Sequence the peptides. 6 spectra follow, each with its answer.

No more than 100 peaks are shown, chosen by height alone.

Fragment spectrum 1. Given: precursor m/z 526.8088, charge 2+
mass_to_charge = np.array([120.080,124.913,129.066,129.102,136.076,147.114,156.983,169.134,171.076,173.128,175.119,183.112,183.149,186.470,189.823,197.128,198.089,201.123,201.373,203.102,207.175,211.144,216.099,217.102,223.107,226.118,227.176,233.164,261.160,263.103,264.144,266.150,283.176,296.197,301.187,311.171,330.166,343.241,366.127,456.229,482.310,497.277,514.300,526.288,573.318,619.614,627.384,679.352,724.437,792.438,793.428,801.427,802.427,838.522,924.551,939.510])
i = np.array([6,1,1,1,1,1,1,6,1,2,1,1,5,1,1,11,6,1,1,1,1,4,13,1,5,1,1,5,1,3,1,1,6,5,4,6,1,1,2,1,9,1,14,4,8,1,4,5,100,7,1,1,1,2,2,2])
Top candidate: GASLPLPLER (confidence 0.99)
Modified residues: none; Protein match: Probable G-protein coupled receptor Mth-like 1 (LOC113504513, A0A7E5WQL5)
Interpreted peaks:
175.119 → y1
514.300 → y4
627.384 → y5
724.437 → y6
924.551 → y8
129.066 → b2
216.099 → b3
497.277 → y4-NH3
198.089 → b3-H2O
311.171 → b4-H2O
173.128 → int(SL-CO)
183.112 → int(SL-H2O)
183.149 → int(LP-CO)
201.123 → int(SL)
211.144 → int(LP)
217.102 → b3 isotope

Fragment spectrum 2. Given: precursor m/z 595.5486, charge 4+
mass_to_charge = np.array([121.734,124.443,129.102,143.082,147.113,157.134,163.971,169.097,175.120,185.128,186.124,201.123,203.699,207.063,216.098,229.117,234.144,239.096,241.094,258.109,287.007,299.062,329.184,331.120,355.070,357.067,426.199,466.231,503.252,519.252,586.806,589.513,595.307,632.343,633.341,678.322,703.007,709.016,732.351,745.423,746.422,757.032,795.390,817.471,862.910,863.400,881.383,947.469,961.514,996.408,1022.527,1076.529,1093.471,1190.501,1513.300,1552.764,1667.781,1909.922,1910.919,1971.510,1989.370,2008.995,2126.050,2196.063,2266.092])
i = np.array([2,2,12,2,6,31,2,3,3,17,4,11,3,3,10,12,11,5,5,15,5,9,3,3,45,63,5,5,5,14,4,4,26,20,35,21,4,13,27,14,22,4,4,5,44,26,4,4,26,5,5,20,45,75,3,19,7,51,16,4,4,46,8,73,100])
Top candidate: LAADVGKGDGQREFSGLGNC[Carbamidomethyl]LSK (confidence 0.90)
Modified residues: carbamidomethylation on C20; Protein match: ADP/ATP translocase (LOC113492335, A0A7E5VBE7)
Interpreted peaks:
147.113 → y1
234.144 → y2
678.322 → y6
1552.764 → y14
1667.781 → y15
862.910 → y16++
1909.922 → y18
2008.995 → y19
732.351 → y21+++
2266.092 → y22
185.128 → b2
129.102 → y1-H2O
157.134 → a2
258.109 → int(AAD)
1910.919 → y18 isotope

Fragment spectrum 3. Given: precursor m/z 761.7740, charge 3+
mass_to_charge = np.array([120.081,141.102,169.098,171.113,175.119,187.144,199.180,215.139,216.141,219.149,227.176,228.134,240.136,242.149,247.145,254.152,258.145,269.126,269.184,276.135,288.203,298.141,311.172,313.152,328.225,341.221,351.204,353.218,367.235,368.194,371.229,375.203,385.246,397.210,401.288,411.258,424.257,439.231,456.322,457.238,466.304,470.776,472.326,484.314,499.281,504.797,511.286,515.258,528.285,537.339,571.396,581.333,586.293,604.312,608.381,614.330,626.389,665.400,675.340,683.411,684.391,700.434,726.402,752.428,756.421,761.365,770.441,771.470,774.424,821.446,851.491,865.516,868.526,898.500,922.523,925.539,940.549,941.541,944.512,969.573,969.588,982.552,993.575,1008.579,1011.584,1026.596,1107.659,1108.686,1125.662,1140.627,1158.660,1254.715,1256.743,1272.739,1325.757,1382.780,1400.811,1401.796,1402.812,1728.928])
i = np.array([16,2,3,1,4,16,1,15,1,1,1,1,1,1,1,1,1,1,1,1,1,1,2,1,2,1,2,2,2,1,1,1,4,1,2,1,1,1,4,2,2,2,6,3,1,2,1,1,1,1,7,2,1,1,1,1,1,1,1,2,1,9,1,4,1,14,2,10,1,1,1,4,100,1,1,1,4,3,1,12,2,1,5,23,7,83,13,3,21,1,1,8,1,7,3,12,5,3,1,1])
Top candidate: TLLGVAAGSIGAFVGTPAEVALIR (confidence 0.99)
Modified residues: none; Protein match: Mitochondrial 2-oxoglutarate/malate carrier protein (LOC113497226, A0A7E5VVW4)
Interpreted peaks:
175.119 → y1
288.203 → y2
401.288 → y3
472.326 → y4
571.396 → y5
700.434 → y6
771.470 → y7
868.526 → y8
969.573 → y9
1026.596 → y10
1125.662 → y11
1272.739 → y12
215.139 → b2
328.225 → b3
385.246 → b4
484.314 → b5
626.389 → b7
683.411 → b8
770.441 → b9
940.549 → b11
1011.584 → b12
1158.660 → b13
851.491 → y8-NH3
1008.579 → y10-H2O
504.797 → y10-H2O++
1107.659 → y11-H2O
1254.715 → y12-H2O
1325.757 → y13-H2O
1382.780 → y14-H2O
367.235 → b4-H2O
466.304 → b5-H2O
537.339 → b6-H2O
608.381 → b7-H2O
665.400 → b8-H2O
752.428 → b9-H2O
865.516 → b10-H2O
993.575 → b12-H2O
187.144 → a2
456.322 → a5
141.102 → int(PA-CO)
169.098 → int(PA)
171.113 → int(LG)
199.180 → int(LL-CO)
219.149 → int(FV-CO)
227.176 → int(LL)
228.134 → int(GVA)
240.136 → int(GSI-H2O)
242.149 → int(VAA)
247.145 → int(FV)
258.145 → int(GSI)
276.135 → int(GAF)
298.141 → int(PAE)
341.221 → int(LGVA)
375.203 → int(GAFV)
397.210 → int(PAEV)
581.333 → int(PAEVAL)
120.081 → Imm-F
216.141 → b2 isotope

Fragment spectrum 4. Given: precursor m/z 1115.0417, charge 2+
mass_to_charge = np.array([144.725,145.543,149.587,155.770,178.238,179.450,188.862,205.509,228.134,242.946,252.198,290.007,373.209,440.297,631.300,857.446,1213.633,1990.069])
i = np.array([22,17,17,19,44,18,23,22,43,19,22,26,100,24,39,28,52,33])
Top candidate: VQSQSEDEILNEIIEEPEK (confidence 0.90)
Modified residues: none; Protein match: TIMELESS-interacting protein (LOC113502825, A0A7E5WI26)
Interpreted peaks:
373.209 → y3
631.300 → y5
1213.633 → y10
228.134 → b2

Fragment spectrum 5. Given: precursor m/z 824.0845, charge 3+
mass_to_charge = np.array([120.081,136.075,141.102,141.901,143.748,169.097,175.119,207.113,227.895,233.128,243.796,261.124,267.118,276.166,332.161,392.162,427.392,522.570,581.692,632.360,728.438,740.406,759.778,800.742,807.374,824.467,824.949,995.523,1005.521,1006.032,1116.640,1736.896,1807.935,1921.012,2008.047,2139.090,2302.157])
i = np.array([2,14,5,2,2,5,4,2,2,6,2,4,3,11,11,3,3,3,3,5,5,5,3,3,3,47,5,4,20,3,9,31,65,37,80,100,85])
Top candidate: APYMSLAQESELRHEPLLETR (confidence 0.99)
Modified residues: none; Protein match: Esterase E4-like (LOC113492816, A0A7E5VDB9)
Interpreted peaks:
175.119 → y1
276.166 → y2
728.438 → y6
632.360 → y10++
740.406 → y12++
1736.896 → y14
1807.935 → y15
1921.012 → y16
2008.047 → y17
2139.090 → y18
2302.157 → y19
169.097 → b2
332.161 → b3
995.523 → y17-H2O++
141.102 → a2
233.128 → int(PY-CO)
261.124 → int(PY)
392.162 → int(PYM)
136.075 → Imm-Y

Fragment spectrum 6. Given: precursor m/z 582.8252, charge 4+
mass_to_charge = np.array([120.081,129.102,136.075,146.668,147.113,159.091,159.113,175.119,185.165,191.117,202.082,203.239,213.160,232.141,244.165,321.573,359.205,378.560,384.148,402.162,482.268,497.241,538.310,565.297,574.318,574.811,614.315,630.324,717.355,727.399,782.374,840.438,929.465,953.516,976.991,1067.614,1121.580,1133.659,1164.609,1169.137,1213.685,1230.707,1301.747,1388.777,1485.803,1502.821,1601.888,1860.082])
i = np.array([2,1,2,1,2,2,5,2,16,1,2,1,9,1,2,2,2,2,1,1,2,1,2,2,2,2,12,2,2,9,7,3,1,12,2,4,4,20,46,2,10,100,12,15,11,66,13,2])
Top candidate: IVESANIVNSAPPLLSAHRPSR (confidence 0.90)
Modified residues: none; Protein match: Telomere-associated protein RIF1 (LOC113505627, A0A7E5WTS0)
Interpreted peaks:
175.119 → y1
359.205 → y3
1133.659 → y10
378.560 → y10+++
1230.707 → y11
1301.747 → y12
1388.777 → y13
1502.821 → y14
1601.888 → y15
213.160 → b2
614.315 → b6
727.399 → b7
1213.685 → y11-NH3
1485.803 → y14-NH3
185.165 → a2
202.082 → int(NS)
402.162 → int(ESAN)

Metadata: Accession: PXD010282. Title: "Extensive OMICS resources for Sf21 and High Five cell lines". Species listed for the study: Spodoptera frugiperda and Trichoplusia ni. The proteins had been digested by trypsin. Multiply charged fragments may be listed at their singly charged m/z, since the data were charge-deconvoluted.